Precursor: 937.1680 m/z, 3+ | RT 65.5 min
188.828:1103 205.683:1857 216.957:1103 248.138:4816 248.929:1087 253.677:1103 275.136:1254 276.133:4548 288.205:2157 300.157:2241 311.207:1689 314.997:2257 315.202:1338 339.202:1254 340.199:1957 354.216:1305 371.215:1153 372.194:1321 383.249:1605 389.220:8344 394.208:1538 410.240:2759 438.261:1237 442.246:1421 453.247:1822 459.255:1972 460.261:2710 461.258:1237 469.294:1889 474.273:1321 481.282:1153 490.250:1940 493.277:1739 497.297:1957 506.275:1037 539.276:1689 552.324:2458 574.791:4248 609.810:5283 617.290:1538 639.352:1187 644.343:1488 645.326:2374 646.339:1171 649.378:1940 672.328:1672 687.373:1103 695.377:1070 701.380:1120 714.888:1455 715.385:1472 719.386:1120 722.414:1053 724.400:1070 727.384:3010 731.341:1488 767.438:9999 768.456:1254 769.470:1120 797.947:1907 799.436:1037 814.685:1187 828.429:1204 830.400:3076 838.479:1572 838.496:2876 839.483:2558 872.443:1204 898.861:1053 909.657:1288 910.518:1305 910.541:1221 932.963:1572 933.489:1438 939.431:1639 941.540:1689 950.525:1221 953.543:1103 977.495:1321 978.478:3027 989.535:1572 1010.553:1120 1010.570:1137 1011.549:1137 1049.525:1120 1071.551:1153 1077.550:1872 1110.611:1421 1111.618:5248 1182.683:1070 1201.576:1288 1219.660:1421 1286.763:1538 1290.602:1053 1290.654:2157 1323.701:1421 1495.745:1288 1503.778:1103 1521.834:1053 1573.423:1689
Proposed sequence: [Carbamidomethyl]-AFLADPSAFVAAAPVAAATTAAPAAAAAPAK
Match probability: 0.40
Other contenders: something unlisted (0.60)
Neutral mass: 2808.482 Da
Explained peaks:
| m/z | ion |
|---|---|
| 315.202 | y3 |
| 767.438 | y9 |
| 838.479 | y10 |
| 1010.570 | y12 |
| 1111.618 | y13 |
| 276.133 | b2 |
| 389.220 | b3 |
| 460.261 | b4 |
| 672.328 | b6 |
| 830.400 | b8 |
| 371.215 | b3-H2O |
| 442.246 | b4-H2O |
| 248.138 | a2 |
| 644.343 | a6 |
| 300.157 | internal-LAD |
| 339.202 | internal-AAPV |
| 410.240 | internal-PVAAA |
| 453.247 | internal-PAAAAA |

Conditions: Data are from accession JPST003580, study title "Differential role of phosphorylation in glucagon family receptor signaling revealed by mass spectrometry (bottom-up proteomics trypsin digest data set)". The sample material stems from Homo sapiens. FreeStyle 293-F lysates; anti-FLAG (or streptavidin) enrichment on AssayMap Bravo; reduction, alkylation, trypsin/Lys-C digest; nanoElute C18 80 min gradient on timsTOF Pro, DDA-PASEF and DIA-PASEF; Mascot search and Skyline quantification. Sample conditions: strain: FreeStyle 293-F; material: cells; treatment: vehicle (DMSO); time: 10 min. The protease here was trypsin.